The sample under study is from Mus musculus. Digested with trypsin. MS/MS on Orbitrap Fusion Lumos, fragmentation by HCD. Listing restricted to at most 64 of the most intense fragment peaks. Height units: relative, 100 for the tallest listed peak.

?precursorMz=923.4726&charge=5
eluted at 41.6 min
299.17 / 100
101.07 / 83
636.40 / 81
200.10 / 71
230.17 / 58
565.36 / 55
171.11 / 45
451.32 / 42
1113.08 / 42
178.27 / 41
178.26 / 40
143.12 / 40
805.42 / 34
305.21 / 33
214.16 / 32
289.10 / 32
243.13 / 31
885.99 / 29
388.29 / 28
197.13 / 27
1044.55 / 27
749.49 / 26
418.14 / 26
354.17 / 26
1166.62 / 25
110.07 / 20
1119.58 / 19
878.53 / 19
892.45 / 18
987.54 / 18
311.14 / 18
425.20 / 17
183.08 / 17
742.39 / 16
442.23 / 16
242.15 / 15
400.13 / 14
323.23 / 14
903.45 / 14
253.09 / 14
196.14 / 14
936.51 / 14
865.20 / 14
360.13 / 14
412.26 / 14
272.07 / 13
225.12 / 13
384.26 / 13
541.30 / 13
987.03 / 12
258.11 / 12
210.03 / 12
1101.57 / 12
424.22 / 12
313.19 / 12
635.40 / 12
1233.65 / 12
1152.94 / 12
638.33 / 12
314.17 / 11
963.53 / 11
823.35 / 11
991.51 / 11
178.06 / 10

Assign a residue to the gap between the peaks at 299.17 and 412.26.
For a gap of 113.09, the match is leucine or isoleucine (L/I), with residue mass 113.08.

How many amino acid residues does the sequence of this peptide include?
32 residues in total.

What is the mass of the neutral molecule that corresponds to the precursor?
Computed: 4612.327 Da. Method: (m/z − 1.00728) × 5.

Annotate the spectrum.
299.17 → b3
101.07 → Imm-Q
636.40 → y3
565.36 → y2
171.11 → b2
451.32 → y1
1113.08 → y14^2
143.12 → a2
805.42 → PC[Carbamidomethyl]K[TMTpro]D internal
305.21 → tag ion
885.99 → y10^2
1044.55 → y13^2
749.49 → y4
418.14 → C[Carbamidomethyl]QE internal
1166.62 → y7
110.07 → Imm-H
878.53 → y5
892.45 → PC[Carbamidomethyl]K[TMTpro]DS internal
987.54 → y12^2+i
742.39 → y14^3
442.23 → AQLE internal
400.13 → C[Carbamidomethyl]QE-H2O internal
936.51 → y11^2
360.13 → AQC[Carbamidomethyl] internal
412.26 → b4
384.26 → a4
541.30 → b5
987.03 → y12^2
313.19 → AQL internal
1233.65 → y16^2
1152.94 → y22^3
314.17 → LEA internal

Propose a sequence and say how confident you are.
VAQLEAQC[Carbamidomethyl]QEPC[Carbamidomethyl]K[TMTpro]DSVQIHDTTGK[TMTpro]DC[Carbamidomethyl]QEIANK[TMTpro] (prob. 0.99)

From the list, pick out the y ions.
y1, y2, y3, y4, y5, y7, y10, y11, y12, y13, y14, y16 and y22.

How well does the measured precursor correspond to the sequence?
The calculated m/z is 923.4701, so the error is +2.7 ppm.

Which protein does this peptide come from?
Fibrinogen gamma chain (Fgg, Q8VCM7), residues 153 to 184.